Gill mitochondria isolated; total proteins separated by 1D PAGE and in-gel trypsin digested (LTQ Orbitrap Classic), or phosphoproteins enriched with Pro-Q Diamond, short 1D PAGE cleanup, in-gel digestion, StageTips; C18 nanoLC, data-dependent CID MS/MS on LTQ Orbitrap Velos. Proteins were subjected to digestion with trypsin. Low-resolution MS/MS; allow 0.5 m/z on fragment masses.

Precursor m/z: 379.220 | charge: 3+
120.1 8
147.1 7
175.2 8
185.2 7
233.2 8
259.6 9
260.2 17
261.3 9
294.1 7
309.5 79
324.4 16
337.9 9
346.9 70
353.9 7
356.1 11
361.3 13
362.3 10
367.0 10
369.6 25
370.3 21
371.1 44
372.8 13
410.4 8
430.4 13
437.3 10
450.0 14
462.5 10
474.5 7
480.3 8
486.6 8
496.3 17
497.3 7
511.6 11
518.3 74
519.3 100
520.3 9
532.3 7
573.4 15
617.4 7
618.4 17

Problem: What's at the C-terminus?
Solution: Lysine [K].

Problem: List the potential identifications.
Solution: RTLFVGDSLK (confidence 99%)

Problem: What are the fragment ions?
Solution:
147.1: y1
260.2: y2
519.3: y5
618.4: y6
518.3: b4
617.4: b5
337.9: b6^2
309.5: b5^2 or y6^2
120.1: F immonium
520.3: y5+i

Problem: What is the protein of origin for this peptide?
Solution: Phosphoglycolate phosphatase (CGI_10000993, K1PLM9), residues 286 to 295 (not unique: other genes encoding it, 2).

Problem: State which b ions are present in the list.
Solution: b4, b5 and b6.